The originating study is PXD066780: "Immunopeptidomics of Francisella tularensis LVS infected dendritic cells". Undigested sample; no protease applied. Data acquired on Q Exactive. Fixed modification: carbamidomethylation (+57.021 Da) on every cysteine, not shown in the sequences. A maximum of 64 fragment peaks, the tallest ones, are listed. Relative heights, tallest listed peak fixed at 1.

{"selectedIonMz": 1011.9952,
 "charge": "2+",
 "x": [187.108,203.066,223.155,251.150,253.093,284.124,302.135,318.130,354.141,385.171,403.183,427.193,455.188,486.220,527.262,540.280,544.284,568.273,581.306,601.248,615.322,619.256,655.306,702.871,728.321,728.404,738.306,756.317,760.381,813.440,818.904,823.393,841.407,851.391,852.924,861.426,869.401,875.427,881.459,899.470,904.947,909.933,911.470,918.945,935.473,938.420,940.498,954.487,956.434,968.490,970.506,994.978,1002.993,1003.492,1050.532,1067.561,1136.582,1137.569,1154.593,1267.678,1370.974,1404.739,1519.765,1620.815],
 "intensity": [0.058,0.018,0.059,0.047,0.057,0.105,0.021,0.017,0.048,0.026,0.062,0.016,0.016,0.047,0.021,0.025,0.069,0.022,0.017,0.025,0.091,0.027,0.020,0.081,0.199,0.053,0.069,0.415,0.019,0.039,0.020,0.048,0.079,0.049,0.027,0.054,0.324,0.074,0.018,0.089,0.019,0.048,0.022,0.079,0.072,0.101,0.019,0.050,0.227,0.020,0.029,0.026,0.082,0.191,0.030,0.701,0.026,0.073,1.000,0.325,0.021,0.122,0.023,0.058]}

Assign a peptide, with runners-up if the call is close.
DSVTTDHISPAGNIARNSPA - 99%

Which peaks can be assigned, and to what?
187.108: y2; 544.284: y5; 615.322: y6; 728.404: y7; 899.470: y9; 970.506: y10; 1067.561: y11; 1154.593: y12; 1267.678: y13; 1404.739: y14; 702.871: y14++; 1519.765: y15; 760.381: y15++; 1620.815: y16; 861.426: y17++; 954.487: y19++; 203.066: b2; 302.135: b3; 403.183: b4; 619.256: b6; 756.317: b7; 869.401: b8; 956.434: b9; 875.427: b17++; 918.945: b18++; 527.262: y5-NH3; 881.459: y9-H2O; 1050.532: y11-NH3; 1136.582: y12-H2O; 1137.569: y12-NH3; 852.924: y17-NH3++; 284.124: b3-H2O; 385.171: b4-H2O; 486.220: b5-H2O; 601.248: b6-H2O; 738.306: b7-H2O; 851.391: b8-H2O; 938.420: b9-H2O; 909.933: b18-H2O++; 728.321: a7; 841.407: a8; 1002.993: p-H2O++; 1003.492: p-NH3++; 223.155: HI-CO internal; 251.150: HI internal; 253.093: DH internal; 318.130: TTD internal; 354.141: TDH internal; 455.188: TTDH internal

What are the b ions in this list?
b2, b3, b4, b6, b7, b8, b9, b17 and b18.